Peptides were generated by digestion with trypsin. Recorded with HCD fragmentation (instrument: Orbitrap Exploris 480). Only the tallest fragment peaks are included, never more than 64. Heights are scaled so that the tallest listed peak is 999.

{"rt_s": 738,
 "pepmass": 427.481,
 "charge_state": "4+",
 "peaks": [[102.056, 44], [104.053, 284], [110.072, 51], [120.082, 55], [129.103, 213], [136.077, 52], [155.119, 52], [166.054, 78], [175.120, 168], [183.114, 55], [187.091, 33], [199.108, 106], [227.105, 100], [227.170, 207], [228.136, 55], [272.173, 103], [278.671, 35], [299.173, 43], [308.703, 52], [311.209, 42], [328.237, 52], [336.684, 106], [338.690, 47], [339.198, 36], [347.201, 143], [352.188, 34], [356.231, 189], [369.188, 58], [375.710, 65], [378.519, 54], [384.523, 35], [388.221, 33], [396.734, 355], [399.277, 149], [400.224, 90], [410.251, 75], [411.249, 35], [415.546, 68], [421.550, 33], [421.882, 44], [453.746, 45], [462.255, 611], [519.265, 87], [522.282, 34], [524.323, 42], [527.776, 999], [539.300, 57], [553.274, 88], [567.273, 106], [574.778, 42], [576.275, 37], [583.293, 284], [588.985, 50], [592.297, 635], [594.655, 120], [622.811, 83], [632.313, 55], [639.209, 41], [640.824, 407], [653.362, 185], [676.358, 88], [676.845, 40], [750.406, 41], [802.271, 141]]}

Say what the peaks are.
175.120	y1
278.671	y5 2+
347.201	y6 2+
396.734	y7 2+
462.255	y8 2+
527.776	y9 2+
352.188	y9 3+
592.297	y10 2+
640.824	y11 2+
356.231	b4
524.323	b6
653.362	b7
338.690	y6-NH3 2+
388.221	y7-NH3 2+
453.746	y8-NH3 2+
519.265	y9-NH3 2+
583.293	y10-H2O 2+
632.313	y11-NH3 2+
183.114	b2-NH3
328.237	a4
199.108	PE-CO internal
227.105	PE internal
228.136	AGV internal
299.173	AGVA internal
102.056	imm E
104.053	imm M
110.072	imm H

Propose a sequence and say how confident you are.
KAGVAPEMMVHRGPAR - confident, 99%

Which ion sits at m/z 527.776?
Ion y9 2+ is the peak at m/z 527.776: the last 9 residues (MMVHRGPAR), charge 2+.

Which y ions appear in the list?
y1, y5, y6, y7, y8, y9, y10 and y11.